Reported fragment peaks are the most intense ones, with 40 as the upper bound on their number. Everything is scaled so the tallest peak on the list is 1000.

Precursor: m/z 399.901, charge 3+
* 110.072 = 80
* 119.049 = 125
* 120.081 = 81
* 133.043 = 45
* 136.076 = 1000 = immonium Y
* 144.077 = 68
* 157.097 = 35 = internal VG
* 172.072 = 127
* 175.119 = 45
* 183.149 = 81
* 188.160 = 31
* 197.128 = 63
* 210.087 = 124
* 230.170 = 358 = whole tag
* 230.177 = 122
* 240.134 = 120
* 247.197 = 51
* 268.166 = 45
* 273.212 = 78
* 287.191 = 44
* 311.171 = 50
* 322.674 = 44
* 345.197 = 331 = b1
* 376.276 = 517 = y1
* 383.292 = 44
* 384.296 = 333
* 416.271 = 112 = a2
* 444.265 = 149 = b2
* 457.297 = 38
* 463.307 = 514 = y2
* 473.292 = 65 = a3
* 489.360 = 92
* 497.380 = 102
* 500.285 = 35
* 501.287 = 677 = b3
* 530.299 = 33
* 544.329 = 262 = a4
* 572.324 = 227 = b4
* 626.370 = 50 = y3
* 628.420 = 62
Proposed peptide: [+229.1629]-DVGAYSK[+229.1629]
Confidence: near certain
Close rivals: none
PTMs: a TMT 6/10/11-plex tag on the N-terminus and a TMT 6/10/11-plex tag on K7; Chemical formula: C48[13C]8H90N10[15N]2O16; Matched intensity: 67%; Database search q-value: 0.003; Neutral mass: 1196.681 Da; Residues whose order the peaks leave open: none

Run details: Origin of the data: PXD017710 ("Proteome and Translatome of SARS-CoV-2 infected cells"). The sample was obtained from Homo sapiens. Sample details: run type: fraction series; material: cells; fraction: 3. Proteolysis was carried out with trypsin. Instrument used: Q Exactive HF. Fragmentation used: HCD.